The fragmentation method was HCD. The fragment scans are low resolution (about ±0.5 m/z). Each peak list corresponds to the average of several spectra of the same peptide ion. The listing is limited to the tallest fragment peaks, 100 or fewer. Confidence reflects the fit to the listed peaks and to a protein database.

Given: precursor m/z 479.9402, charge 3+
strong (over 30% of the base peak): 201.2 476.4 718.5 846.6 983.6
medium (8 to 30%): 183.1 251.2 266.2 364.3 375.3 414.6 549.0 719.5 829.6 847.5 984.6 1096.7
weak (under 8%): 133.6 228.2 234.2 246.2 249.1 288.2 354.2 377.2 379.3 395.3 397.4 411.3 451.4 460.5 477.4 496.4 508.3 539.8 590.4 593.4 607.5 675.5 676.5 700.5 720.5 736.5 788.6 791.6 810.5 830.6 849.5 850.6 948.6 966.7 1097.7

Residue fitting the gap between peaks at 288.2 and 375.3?
The match is serine (S): gap 87.1, residue mass 87.0.

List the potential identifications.
LDILHQELTSIR
Match confidence: 99%

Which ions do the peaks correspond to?
846.6  y7
718.5  y6
201.2  a2
983.6  y8
476.4  y4
847.5  y7 isotope
549.0  y9 2+
375.3  y3
829.6  y7-NH3
719.5  y6 isotope
984.6  y8 isotope
1096.7  y9
849.5  b7
477.4  y4 isotope
700.5  y6-H2O
288.2  y2
830.6  y7-NH3 isotope
720.5  b6
1097.7  y9 isotope
850.6  b7 isotope

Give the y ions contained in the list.
y2, y3, y4, y6, y7, y8 and y9.